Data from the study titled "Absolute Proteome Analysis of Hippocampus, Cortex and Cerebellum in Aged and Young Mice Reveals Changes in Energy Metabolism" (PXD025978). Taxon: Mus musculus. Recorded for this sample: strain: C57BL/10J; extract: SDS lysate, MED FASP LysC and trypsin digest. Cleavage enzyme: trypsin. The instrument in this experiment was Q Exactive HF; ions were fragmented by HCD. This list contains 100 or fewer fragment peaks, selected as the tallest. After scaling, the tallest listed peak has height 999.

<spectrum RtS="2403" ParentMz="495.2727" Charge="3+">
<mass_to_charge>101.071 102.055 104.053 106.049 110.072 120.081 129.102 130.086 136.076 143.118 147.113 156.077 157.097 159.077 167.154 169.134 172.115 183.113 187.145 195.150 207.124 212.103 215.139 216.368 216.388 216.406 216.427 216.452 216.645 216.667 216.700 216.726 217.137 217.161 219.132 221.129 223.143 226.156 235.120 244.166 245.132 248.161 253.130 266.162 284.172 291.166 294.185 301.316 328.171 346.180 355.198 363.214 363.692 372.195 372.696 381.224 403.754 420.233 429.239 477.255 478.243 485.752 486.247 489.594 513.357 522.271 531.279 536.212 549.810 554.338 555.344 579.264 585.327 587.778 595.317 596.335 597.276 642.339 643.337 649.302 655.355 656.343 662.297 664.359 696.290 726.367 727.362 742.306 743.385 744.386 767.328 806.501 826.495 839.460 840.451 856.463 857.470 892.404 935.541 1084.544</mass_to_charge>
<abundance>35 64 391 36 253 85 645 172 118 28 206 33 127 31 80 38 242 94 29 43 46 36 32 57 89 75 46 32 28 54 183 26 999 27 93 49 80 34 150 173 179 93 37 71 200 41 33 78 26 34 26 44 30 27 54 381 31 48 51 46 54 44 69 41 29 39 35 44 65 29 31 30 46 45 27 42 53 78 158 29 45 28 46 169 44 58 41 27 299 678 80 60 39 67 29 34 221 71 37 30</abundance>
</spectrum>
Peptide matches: {"GVGTAYEGHVRIPK": "highly likely"}
Modified residues: none
Elemental formula: C66H106N20O19
Calculated mass: 1482.7943 Da
Cleavages seen: 7 of 13
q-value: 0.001
Source protein: Serine/threonine-protein kinase MRCK alpha (Cdc42bpa, Q3UU96)
Taxon: Mus musculus
Order taken from the database: G1-V2, G3-T4, G8-I12
Explained peaks:
ion	m/z
immonium E	102.055
immonium H	110.072
a2	129.102
y1-NH3	130.086
immonium Y	136.076
y1	147.113
b2	157.097
y2-H2O	226.156
y2	244.166
y7^2	403.754
parent-NH3^3	489.594
y9^2	549.810
y10^2	585.327
y12-H2O^2	655.355
y12^2	664.359
y7	806.501
y8	935.541